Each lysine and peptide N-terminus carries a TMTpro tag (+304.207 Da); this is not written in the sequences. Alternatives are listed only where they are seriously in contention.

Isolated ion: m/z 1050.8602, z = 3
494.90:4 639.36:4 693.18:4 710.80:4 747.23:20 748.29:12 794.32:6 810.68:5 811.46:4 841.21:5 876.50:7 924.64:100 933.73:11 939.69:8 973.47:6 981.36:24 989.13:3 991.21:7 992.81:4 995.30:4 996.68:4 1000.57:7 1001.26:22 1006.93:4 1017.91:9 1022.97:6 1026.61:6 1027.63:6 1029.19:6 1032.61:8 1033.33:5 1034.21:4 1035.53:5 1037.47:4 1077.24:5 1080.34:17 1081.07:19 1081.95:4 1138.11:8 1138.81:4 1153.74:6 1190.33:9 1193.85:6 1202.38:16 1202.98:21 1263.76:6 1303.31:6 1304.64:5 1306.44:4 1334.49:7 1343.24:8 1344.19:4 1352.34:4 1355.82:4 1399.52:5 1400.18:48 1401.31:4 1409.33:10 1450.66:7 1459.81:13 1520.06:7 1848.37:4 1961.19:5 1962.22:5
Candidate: M[Oxidation]IQTPDADLDVTNIIQADEPTTLTTN
ID confidence: 90%
Chemical formula: C127[13C]7H221N31[15N]2O51S
Theoretical neutral mass: 3149.5610 Da
Error: -0.7 ppm
Bond coverage: 8 of 25
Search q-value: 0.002
Protein's organism: Homo sapiens
Precursor neutral mass: 3149.559 Da
Peaks accounted for: 693.18 is b3; 747.23 is y7; 748.29 is y7 isotope; 794.32 is b4; 876.50 is y8; 924.64 is b14++; 981.36 is b15++; 991.21 is y9; 1077.24 is b7; 1080.34 is b17++; 1138.11 is b18++; 1190.33 is y11; 1202.98 is b19++; 1303.31 is y12; 1400.18 is b23-H2O++ or b23-NH3++

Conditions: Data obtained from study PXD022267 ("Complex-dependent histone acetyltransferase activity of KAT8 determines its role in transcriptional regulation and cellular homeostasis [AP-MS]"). The sample originates from Homo sapiens. Conditions of this sample: strain: THP-1; material: cells, anti-FLAG immunoprecipitate; treatment: anti-FLAG pull-down; mixed bait: parental, FLAG-KANSL2, FLAG-KANSL3, FLAG-KAT8. The proteins underwent trypsin digestion. Fragmentation by CID; spectra measured on Orbitrap Fusion Lumos. Fragment m/z values are accurate only to about 0.5.